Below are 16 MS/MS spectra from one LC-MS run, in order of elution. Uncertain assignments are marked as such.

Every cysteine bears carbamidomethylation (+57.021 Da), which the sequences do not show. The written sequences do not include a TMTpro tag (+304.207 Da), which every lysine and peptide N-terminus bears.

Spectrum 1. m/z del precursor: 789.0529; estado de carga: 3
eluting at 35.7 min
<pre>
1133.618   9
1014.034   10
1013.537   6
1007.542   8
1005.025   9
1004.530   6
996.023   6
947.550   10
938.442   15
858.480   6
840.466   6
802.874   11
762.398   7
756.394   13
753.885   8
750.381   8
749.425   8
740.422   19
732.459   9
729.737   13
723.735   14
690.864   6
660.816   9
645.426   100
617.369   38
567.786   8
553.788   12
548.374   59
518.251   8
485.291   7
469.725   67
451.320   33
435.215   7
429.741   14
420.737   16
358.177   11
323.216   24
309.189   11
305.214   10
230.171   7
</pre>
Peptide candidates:
1. SRS[Phospho]PGS[Phospho]PVGEGTGSPPK (moderate, 80%)
2. S[Phospho]RSPGS[Phospho]PVGEGTGSPPK (very low, 20%)
Identified fragments, taking the likeliest candidate:
305.21 → tag ion
309.19 → b3-H3PO4(2+)
323.22 → y3(2+)
358.18 → b3(2+)
435.22 → b5(2+)
451.32 → y1
469.73 → b6-H3PO4(2+)
518.25 → b7-H3PO4(2+)
548.37 → y2
567.79 → b8-H3PO4(2+)
617.37 → b3-H3PO4
645.43 → y3
660.82 → b10-H3PO4(2+)
732.46 → y4
756.39 → prec-H3PO4(3+)
938.44 → b6-H3PO4
947.55 → y7
1133.62 → y9

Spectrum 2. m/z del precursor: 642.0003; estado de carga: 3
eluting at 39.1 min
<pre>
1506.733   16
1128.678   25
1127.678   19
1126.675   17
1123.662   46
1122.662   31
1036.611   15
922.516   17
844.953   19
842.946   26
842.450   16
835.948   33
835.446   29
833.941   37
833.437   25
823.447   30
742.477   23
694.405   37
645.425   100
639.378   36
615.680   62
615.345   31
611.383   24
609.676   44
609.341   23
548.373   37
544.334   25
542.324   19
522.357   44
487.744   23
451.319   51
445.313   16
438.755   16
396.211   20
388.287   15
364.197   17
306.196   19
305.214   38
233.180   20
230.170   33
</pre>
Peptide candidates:
1. TRS[Phospho]CLVEGDAK (moderate, 70%)
2. T[Phospho]RSCLVEGDAK (very low, 30%)
Identified fragments, taking the likeliest candidate:
305.21 → tag ion
396.21 → b4-H3PO4(2+)
451.32 → y1
522.36 → y2
609.34 → prec-H3PO4(3+)
609.68 → prec-H3PO4(3+) iso1
694.41 → y4
823.45 → y5
922.52 → y6

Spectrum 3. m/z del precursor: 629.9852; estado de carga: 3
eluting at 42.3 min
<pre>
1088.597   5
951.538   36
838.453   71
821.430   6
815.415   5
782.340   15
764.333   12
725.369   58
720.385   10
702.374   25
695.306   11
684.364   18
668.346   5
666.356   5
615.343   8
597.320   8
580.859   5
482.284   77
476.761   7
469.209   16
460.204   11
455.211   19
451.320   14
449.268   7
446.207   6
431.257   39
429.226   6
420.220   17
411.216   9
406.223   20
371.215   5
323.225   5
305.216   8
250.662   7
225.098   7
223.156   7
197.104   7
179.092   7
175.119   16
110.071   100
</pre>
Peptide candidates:
1. GS[Phospho]PSSHLLGADHGLR (high, 85%)
2. GSPS[Phospho]SHLLGADHGLR (very low, 10%)
Identified fragments, taking the likeliest candidate:
110.07 → Imm-H
175.12 → y1
197.10 → int. SH-CO
225.10 → int. SH
305.22 → tag ion
411.22 → y8-NH3(2+)
420.22 → b6-H3PO4(2+)
431.26 → b2-H3PO4
460.20 → b6-H2O(2+)
469.21 → b6(2+)
476.76 → b7-H3PO4(2+)
482.28 → y4
615.34 → b4-H3PO4
668.35 → y6
695.31 → b4-H2O
702.37 → b5-H3PO4
725.37 → y7
782.34 → b5-H2O
821.43 → y8-NH3
838.45 → y8
951.54 → y9
1088.60 → y10

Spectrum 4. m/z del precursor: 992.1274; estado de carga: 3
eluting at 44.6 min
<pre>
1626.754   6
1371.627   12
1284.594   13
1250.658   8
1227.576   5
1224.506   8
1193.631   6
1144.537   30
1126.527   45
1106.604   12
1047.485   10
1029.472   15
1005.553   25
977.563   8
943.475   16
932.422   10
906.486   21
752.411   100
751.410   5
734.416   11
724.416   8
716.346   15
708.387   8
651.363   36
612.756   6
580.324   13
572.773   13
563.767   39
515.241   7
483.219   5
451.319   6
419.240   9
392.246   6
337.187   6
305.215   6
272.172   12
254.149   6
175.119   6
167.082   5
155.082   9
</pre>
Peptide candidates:
1. SSTATPGVTSGPSASGTPPSEGGGGS[Phospho]FPR (high, 95%)
Identified fragments:
155.08 → int. PG
175.12 → y1
254.15 → int. PGV
272.17 → y2
305.22 → tag ion
392.25 → b1
419.24 → y3
515.24 → y11-H3PO4(2+)
563.77 → y12-H3PO4(2+)
580.32 → b3
612.76 → y12(2+)
651.36 → b4
716.35 → y8-H3PO4
724.42 → a5
752.41 → b5
906.49 → b7
932.42 → y10-H3PO4
977.56 → a8
1005.55 → b8
1029.47 → y11-H3PO4
1106.60 → b9
1126.53 → y12-H3PO4
1193.63 → b10
1224.51 → y12
1227.58 → y13-H3PO4
1250.66 → b11
1284.59 → y14-H3PO4
1371.63 → y15-H3PO4
1626.75 → y18-H3PO4

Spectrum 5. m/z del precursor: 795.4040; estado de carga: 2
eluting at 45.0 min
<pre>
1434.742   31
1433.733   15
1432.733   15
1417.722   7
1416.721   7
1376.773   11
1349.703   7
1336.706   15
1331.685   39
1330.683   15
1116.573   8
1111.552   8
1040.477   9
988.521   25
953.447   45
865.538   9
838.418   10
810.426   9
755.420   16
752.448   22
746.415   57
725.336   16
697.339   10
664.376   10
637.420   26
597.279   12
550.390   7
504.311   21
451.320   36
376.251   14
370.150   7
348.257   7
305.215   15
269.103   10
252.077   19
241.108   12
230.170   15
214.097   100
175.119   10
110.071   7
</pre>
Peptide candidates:
1. AQPS[Phospho]ASLGVGYR (low, 50%)
2. AQPSAS[Phospho]LGVGYR (very low, 35%)
Identified fragments, taking the likeliest candidate:
175.12 → y1
305.22 → tag ion
348.26 → a1
376.25 → b1
504.31 → b2
664.38 → y6
746.42 → prec-H3PO4(2+)
988.52 → y10-H3PO4
1116.57 → y11-H3PO4

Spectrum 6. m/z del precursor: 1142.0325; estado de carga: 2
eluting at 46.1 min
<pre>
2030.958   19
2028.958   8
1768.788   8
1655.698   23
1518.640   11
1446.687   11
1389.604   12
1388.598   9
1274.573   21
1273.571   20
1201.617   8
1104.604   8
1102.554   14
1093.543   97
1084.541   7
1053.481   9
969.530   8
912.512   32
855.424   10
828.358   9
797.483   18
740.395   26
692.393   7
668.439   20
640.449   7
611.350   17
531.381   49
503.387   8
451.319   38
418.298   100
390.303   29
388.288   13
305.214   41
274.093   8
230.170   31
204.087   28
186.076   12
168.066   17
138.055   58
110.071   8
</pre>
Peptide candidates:
1. IIHEDGYS[Phospho]EDECK (very high, 99%)
Identified fragments:
110.07 → Imm-H
305.21 → tag ion
390.30 → a1
418.30 → b1
451.32 → y1
503.39 → a2
531.38 → b2
611.35 → y2
640.45 → a3
668.44 → b3
740.40 → y3
797.48 → b4
855.42 → y4
912.51 → b5
969.53 → b6
1053.48 → y6-H3PO4
1201.62 → b8-H3PO4
1273.57 → y8-H3PO4
1274.57 → y8-H3PO4 iso1
1388.60 → y9-H3PO4
1389.60 → y9-H3PO4 iso1

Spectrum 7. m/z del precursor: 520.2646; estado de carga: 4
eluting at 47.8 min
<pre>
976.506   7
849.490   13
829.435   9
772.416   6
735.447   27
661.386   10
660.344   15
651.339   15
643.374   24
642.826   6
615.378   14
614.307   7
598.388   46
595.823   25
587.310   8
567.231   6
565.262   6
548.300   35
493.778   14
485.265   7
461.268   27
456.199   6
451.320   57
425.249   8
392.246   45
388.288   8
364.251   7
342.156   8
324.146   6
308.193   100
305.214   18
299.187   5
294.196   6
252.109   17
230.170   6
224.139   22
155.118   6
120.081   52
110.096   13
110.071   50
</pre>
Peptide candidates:
1. SS[Phospho]SLEGFHNHFK (low, 60%)
2. SSS[Phospho]LEGFHNHFK (very low, 35%)
Identified fragments, taking the likeliest candidate:
110.07 → Imm-H
120.08 → Imm-F
252.11 → int. HN
305.21 → tag ion
342.16 → int. GFH
364.25 → a1
392.25 → b1
425.25 → y4(2+)
451.32 → y1
456.20 → int. GFHN
461.27 → b2-H3PO4
485.27 → y5-NH3(2+)
493.78 → y5(2+)
548.30 → b3-H3PO4
587.31 → y7-NH3(2+)
595.82 → y7(2+)
598.39 → y2
651.34 → y8-H2O(2+)
660.34 → y8(2+)
661.39 → b4-H3PO4
735.45 → y3
849.49 → y4

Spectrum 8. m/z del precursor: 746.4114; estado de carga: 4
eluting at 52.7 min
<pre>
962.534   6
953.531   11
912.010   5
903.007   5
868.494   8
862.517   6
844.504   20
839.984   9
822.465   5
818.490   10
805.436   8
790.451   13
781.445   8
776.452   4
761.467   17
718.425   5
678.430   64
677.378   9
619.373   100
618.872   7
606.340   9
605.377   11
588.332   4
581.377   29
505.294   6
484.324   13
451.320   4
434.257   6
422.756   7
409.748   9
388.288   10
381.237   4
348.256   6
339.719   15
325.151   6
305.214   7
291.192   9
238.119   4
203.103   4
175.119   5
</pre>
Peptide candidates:
1. EATAQKPTGSVGSTVTT[Phospho]PPPLVR (very high, 98%)
Identified fragments:
175.12 → y1
291.19 → y5(2+)
305.21 → tag ion
339.72 → y6(2+)
381.24 → y7-H3PO4(2+)
434.26 → b1
484.32 → y4
505.29 → b2
581.38 → y5
588.33 → b3-H2O
606.34 → b3
619.37 → b6(2+)
677.38 → b4
678.43 → y6
718.43 → b8(2+)
761.47 → y7-H3PO4
781.45 → b10-H2O(2+)
790.45 → b10(2+)
805.44 → b5
839.98 → b11(2+)
862.52 → y8-H3PO4
868.49 → b12(2+)
903.01 → b13-H2O(2+)
912.01 → b13(2+)
953.53 → b14-H2O(2+)
962.53 → b14(2+)

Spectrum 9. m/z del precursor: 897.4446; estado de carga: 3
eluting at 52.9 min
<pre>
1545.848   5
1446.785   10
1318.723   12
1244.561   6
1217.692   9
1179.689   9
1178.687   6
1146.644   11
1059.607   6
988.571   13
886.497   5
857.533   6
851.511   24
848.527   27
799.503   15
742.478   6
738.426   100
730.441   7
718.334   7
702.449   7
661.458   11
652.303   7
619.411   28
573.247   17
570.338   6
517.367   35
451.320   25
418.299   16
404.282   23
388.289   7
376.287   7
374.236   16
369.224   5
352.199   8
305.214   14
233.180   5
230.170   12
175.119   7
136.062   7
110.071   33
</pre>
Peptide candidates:
1. S[Phospho]PTM[Oxidation]EQAVQTASAHLPAPAAVGR (very high, 98%)
Identified fragments:
110.07 → Imm-H
175.12 → y1
305.21 → tag ion
570.34 → y6
652.30 → b3-H2O
738.43 → y8
851.51 → y9
988.57 → y10
1059.61 → y11
1146.64 → y12
1244.56 → b8
1318.72 → y14
1446.79 → y15
1545.85 → y16

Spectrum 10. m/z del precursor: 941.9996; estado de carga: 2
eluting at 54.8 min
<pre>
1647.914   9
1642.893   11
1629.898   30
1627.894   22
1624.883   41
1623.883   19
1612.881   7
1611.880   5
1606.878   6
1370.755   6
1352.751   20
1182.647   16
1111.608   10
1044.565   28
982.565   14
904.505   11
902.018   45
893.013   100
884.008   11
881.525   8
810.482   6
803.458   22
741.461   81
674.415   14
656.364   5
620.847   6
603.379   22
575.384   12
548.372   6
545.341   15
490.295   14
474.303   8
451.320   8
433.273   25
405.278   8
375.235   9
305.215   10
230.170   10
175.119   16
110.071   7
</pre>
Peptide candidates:
1. QGLAETAS[Phospho]PVAVSLR (very high, 99%)
Identified fragments:
175.12 → y1
305.22 → tag ion
375.24 → y3
405.28 → a1
433.27 → b1
474.30 → y4
490.30 → b2
545.34 → y5
575.38 → a3
603.38 → b3
674.42 → b4
741.46 → y7
803.46 → b5
810.48 → y8-H3PO4
881.53 → y9-H3PO4
893.01 → prec-H3PO4(2+)
904.51 → b6
982.57 → y10-H3PO4
1044.57 → b8-H3PO4
1111.61 → y11-H3PO4
1182.65 → y12-H3PO4
1352.75 → y14-H3PO4

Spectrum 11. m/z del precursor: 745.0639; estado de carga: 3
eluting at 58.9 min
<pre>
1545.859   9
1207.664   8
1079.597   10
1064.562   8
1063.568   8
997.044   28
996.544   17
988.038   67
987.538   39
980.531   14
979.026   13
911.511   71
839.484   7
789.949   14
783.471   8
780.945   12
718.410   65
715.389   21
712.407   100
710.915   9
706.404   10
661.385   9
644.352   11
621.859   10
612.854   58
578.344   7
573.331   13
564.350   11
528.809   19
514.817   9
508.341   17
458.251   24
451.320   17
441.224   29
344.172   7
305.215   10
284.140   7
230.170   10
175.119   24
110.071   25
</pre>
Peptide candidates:
1. ERPLQQVS[Phospho]PVASVPWR (very high, 99%)
Identified fragments:
175.12 → y1
284.14 → int. PW
305.22 → tag ion
344.17 → y2-NH3
441.22 → y3-NH3
458.25 → y3
528.81 → b6(2+)
573.33 → b2-NH3
578.34 → b7(2+)
612.85 → b8-H3PO4(2+)
644.35 → y5
661.39 → b9-H3PO4(2+)
710.92 → b10-H3PO4(2+)
712.41 → prec-H3PO4(3+)
715.39 → y6
783.47 → b4-NH3
789.95 → b12-H3PO4(2+)
839.48 → b13-H3PO4(2+)
911.51 → y8
980.53 → y9-H3PO4
1079.60 → y10-H3PO4
1207.66 → y11-H3PO4
1545.86 → y14-H3PO4

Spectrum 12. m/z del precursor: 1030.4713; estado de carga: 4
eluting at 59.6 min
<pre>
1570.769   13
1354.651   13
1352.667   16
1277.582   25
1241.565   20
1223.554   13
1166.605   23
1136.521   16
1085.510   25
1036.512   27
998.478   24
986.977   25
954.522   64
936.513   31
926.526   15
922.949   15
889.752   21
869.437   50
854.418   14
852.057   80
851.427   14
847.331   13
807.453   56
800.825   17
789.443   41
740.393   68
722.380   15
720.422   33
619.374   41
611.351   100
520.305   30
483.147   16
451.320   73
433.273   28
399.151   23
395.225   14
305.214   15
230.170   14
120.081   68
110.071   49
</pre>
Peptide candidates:
1. QSVTSFPDADAFHHQVHDDDLLSS[Phospho]SEEECK (low, 60%)
2. QSVTSFPDADAFHHQVHDDDLLS[Phospho]SSEEECK (very low, 30%)
Identified fragments, taking the likeliest candidate:
110.07 → Imm-H
120.08 → Imm-F
305.21 → tag ion
399.15 → int. PDAD
433.27 → b1
451.32 → y1
483.15 → int. HDDD
520.31 → b2
611.35 → y2
619.37 → b3
720.42 → b4
722.38 → y3-H2O
740.39 → y3
789.44 → b5-H2O
807.45 → b5
851.43 → y4-H2O
852.06 → b20(3+)
854.42 → b13(2+)
869.44 → y4
889.75 → b21(3+)
922.95 → b14(2+)
926.53 → a6
936.51 → b6-H2O
954.52 → b6
986.98 → b15(2+)
998.48 → y5
1036.51 → b16(2+)
1085.51 → y6
1166.61 → b8
1241.57 → y8-H3PO4
1277.58 → b20(2+)
1352.67 → b10
1354.65 → y9-H3PO4
1570.77 → b12

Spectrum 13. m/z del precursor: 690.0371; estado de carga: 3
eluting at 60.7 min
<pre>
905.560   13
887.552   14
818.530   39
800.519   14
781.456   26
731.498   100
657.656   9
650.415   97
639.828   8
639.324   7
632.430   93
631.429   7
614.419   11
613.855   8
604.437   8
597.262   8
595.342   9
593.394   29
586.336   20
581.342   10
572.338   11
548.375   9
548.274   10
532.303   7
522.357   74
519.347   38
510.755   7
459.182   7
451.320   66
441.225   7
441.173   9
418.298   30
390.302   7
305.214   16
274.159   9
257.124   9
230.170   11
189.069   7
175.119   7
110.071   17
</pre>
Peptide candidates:
1. ITLVSSGS[Phospho]GTMGAAK (moderate, 80%)
2. ITLVSSGSGT[Phospho]MGAAK (very low, 15%)
Identified fragments, taking the likeliest candidate:
189.07 → int. MG
305.21 → tag ion
390.30 → a1
418.30 → b1
451.32 → y1
519.35 → b2
522.36 → y2
593.39 → y3
604.44 → a3
614.42 → b3-H2O
632.43 → b3
650.42 → y4
731.50 → b4
781.46 → y5
800.52 → b5-H2O
818.53 → b5
887.55 → b6-H2O
905.56 → b6

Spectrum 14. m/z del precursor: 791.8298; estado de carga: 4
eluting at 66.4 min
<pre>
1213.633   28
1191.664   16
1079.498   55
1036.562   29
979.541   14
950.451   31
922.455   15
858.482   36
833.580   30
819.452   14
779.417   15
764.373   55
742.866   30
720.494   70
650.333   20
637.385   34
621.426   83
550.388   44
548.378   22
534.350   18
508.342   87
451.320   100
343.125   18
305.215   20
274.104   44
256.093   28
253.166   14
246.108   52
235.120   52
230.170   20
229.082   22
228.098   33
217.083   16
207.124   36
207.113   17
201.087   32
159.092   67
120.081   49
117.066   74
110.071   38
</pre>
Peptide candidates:
1. TEDGGWEWSDDEFDEES[Phospho]EEGK (low, 55%)
2. TEDGGWEWS[Phospho]DDEFDEESEEGK (very low, 35%)
Identified fragments, taking the likeliest candidate:
120.08 → Imm-F
159.09 → Imm-W
305.22 → tag ion
451.32 → y1
508.34 → y2
637.39 → y3
650.33 → b3
764.37 → b5
922.46 → a6
950.45 → b6
1079.50 → b7

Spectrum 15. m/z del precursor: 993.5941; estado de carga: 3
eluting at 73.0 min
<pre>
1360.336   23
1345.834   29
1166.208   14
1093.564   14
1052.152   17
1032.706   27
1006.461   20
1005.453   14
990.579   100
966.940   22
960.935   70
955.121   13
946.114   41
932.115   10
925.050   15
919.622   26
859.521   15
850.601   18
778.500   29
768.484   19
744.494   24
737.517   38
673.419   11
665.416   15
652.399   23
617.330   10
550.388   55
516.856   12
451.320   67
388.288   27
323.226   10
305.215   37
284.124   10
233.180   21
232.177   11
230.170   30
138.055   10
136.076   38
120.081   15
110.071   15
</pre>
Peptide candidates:
1. KLS[Phospho]LPTDLKPDLDVK (very high, 99%)
Identified fragments:
305.22 → tag ion
451.32 → y1
516.86 → b4-H3PO4(2+)
550.39 → y2
665.42 → y3
673.42 → b7-H3PO4(2+)
737.52 → b1
768.48 → y8(2+)
778.50 → y4
850.60 → b2
859.52 → int. PTDLK
919.62 → b3-H3PO4
925.05 → y11(2+)
946.11 → b9-H3PO4(2+)
960.94 → prec-H3PO4(3+)
990.58 → y6
1032.71 → b4-H3PO4
1052.15 → b11-H3PO4(2+)
1166.21 → b13-H3PO4(2+)
1345.83 → b7-H3PO4

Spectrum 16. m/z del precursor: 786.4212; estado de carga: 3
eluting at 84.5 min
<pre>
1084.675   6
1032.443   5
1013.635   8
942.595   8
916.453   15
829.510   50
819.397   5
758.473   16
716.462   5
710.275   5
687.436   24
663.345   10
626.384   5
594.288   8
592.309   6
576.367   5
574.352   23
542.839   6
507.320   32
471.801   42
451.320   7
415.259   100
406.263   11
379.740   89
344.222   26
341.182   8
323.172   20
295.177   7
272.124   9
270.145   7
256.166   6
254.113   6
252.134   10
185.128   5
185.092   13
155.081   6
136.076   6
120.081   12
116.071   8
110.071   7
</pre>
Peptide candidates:
1. TPALAALAALGAPGPAPTAASS[Phospho]P (high, 85%)
2. TPALAALAALGAPGPAPTAAS[Phospho]SP (very low, 10%)
Identified fragments, taking the likeliest candidate:
116.07 → y1
185.09 → y2-H3PO4
252.13 → int. PGP
256.17 → int. ALA
270.15 → int. APT
272.12 → y3-H3PO4
323.17 → int. APGP
341.18 → int. APTA
406.26 → b1
574.35 → b3
687.44 → b4
710.28 → y7
758.47 → b5
829.51 → b6
942.60 → b7
1013.64 → b8
1032.44 → y11
1084.68 → b9

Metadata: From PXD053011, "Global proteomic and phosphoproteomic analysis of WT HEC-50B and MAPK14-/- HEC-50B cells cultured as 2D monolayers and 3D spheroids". Derived from Homo sapiens. CSK lysis, reduction/alkylation, LysC/trypsin digestion, TMTpro 16plex labelling, pooling, high pH reversed-phase fractionation, Fe-NTA phosphopeptide enrichment; nanoLC on Aurora C18, 100 min gradient, Orbitrap Exploris 480 turboTMTpro, HCD. Sample details: strain: HEC-50B; material: cells; time: 12 days culture; extract: phosphopeptides (Fe-NTA enrichment); mixed conditions: wild type and MAPK14 knockout, 2D monolayer and 3D spheroid; fraction: 2. Proteolysis was carried out with trypsin. Instrument = Orbitrap Exploris 480; fragmentation = HCD.